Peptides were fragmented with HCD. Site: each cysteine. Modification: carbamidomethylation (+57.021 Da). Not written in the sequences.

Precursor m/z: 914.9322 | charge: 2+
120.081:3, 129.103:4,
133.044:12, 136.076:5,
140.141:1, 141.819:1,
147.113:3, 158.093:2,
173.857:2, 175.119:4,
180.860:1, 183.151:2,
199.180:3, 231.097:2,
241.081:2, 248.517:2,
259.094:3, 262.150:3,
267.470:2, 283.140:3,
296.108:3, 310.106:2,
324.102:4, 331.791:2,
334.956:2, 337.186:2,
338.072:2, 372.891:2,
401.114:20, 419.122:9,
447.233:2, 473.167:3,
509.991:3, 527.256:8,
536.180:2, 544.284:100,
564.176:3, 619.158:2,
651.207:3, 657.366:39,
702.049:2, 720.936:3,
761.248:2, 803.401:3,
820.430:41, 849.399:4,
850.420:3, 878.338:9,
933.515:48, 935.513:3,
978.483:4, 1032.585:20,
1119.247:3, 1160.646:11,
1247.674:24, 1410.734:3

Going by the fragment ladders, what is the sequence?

Precursor m/z 914.9322 at 2+ works out to 1827.850 Da neutral mass.

y series (read from the C-terminus; start 19.018, water plus a proton):
y1 175.119: +156.101 = R
y2 262.150: +87.031 = S
y4 447.233: +185.083 = a gap that may be A + N, or G + Q (this step gives no order)
y5 544.284: +97.051 = P
y6 657.366: +113.082 = L/I
y7 820.430: +163.064 = Y
y8 933.515: +113.085 = L/I
y9 1032.585: +99.070 = V
y10 1160.646: +128.061 = Q
y11 1247.674: +87.028 = S
y12 1410.734: +163.060 = Y
The last y ion falls 418.12 short of MH+, which corresponds to a stretch that the mass alone does not identify

b ions in order from the N-terminus, measured from a proton (1.007):
b2 259.094: +258.087 = tentatively E + E
b3 419.122: +160.028 = C(+57.02)

Result: <258.087>CYSQVLYLP<185.083>SR, incomplete where a mass is shown. I and L are not distinguished.

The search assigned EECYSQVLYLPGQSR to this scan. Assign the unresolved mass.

258.087 Da is EE, whose residues add up to 258.085.
185.083 Da is GQ, whose residues add up to 185.080.
Total: 1827.846 Da calculated, 1827.850 Da from the precursor.

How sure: 99%
Identified fragments: immonium C(cam) 133.044, immonium Y 136.076, y1-NH3 158.093, y1 175.119, a2 231.097, b2-H2O 241.081, b2 259.094, y2 262.150, int PGQ 283.140, int CY-CO 296.108, int CY 324.102, b3-H2O 401.114, b3 419.122, y4 447.233, y5-NH3 527.256, y5 544.284, b4-H2O 564.176, b5-H2O 651.207, y6 657.366, y7-NH3 803.401, y7 820.430, y14^2 850.420, b7-H2O 878.338, y8 933.515, y9 1032.585, y10 1160.646, y11 1247.674, y12 1410.734